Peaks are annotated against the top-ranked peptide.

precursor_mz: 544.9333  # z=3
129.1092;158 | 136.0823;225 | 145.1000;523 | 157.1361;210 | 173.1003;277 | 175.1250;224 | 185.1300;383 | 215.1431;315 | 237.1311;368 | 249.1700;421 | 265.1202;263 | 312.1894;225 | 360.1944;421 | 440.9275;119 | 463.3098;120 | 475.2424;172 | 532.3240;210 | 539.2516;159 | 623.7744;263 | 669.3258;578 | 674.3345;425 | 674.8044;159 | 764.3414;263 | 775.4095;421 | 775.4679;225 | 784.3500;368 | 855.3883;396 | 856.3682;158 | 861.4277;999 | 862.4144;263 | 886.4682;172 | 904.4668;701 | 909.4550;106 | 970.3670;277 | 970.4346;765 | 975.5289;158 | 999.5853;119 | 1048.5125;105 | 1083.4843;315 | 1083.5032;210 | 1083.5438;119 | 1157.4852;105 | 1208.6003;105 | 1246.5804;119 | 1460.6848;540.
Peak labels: {"y1 +R": 175.1250, "y2 +H": 312.1894, "y5 +GNW": 669.3258, "y6 +D": 784.3500, "y7 +A": 855.3883, "y8 +D": 970.4346, "y9 +I": 1083.5032, "y10 +Y": 1246.5804, "y10++": 623.7744, "y11++ +T": 674.3345, "y12 +L": 1460.6848, "a2": 145.1000, "prec-NH3+++": 539.2516}
Peptide call: TALTYIDADGNWHR - confident
Modifications: none | Bonds covered: 10 of 13 | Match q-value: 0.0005 | Neutral mass: 1631.778 Da | Order not fixed by the main ion series: T1-A2, G10-W12

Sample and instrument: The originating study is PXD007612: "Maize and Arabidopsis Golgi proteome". Organisms in this study: Arabidopsis thaliana and Zea mays. Protease: trypsin. Mass spectrometer: TripleTOF 5600.